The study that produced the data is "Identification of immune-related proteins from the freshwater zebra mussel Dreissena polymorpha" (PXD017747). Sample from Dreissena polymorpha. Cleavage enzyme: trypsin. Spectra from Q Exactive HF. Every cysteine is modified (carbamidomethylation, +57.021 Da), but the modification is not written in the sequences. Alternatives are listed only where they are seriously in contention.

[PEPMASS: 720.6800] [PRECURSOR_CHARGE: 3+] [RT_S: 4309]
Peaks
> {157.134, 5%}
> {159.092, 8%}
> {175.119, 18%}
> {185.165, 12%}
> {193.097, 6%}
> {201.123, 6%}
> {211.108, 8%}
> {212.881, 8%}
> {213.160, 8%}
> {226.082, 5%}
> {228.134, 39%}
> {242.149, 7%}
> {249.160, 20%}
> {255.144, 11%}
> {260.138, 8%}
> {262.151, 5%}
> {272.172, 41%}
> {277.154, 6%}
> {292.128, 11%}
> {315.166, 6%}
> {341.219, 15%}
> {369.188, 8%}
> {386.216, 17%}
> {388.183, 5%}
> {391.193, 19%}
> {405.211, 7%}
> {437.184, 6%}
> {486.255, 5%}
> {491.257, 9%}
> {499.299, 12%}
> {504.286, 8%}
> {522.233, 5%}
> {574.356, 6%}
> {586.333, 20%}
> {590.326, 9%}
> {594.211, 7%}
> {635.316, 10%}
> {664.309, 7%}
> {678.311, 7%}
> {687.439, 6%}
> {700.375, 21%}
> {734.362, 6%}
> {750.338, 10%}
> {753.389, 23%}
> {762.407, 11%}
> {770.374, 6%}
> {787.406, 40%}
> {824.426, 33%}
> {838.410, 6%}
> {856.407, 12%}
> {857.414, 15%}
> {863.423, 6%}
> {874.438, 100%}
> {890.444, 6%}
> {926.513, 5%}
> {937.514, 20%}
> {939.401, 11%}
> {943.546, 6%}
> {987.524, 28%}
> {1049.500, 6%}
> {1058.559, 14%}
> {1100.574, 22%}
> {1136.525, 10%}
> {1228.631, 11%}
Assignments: y1+ +R at 175.119, y2+ +P at 272.172, y3+ +N at 386.216, y4+ +L at 499.299, y5+ +S at 586.333, y6+ +N at 700.375, y7+ +S at 787.406, y8+ +S at 874.438, y9+ +I at 987.524, y10+ +A at 1058.559, b2+ +VQ at 228.134, b3+ +Y at 391.193, b4+ +I at 504.286, b5+ +C at 664.309, b8+ +MSG at 939.401, y2-NH3+ at 255.144, y3-NH3+ at 369.188, y7-NH3+ at 770.374, y8-NH3+ at 857.414, b2-NH3+ at 211.108, int IS at 201.123, int YI-CO at 249.160, int YI at 277.154, int QY at 292.128, int NSL at 315.166, int QYI at 405.211, int YIC at 437.184
Top candidate: VQYICMSGYAISSNSLNPR
Estimated confidence: 0.99
Precursor error: +1.9 ppm
Matched intensity: 59%
From protein: Sushi, von Willebrand factor type A, EGF and pentraxin domain-containing protein 1 (DPMN_082738, A0A9D3Y9T2)
Location: 2106-2124
Protein's organism: Dreissena polymorpha
Probably mixed in: VIQYLAYVAASSR, charge 2, m/z 720.90; its peaks: b2+ at 213.160, y2+ at 262.151, b3+ at 341.219, y5+ at 491.257, y6+ at 590.326, y7+ at 753.389, y8+ at 824.426, y9+ at 937.514, y10+ at 1100.574, y11+ at 1228.631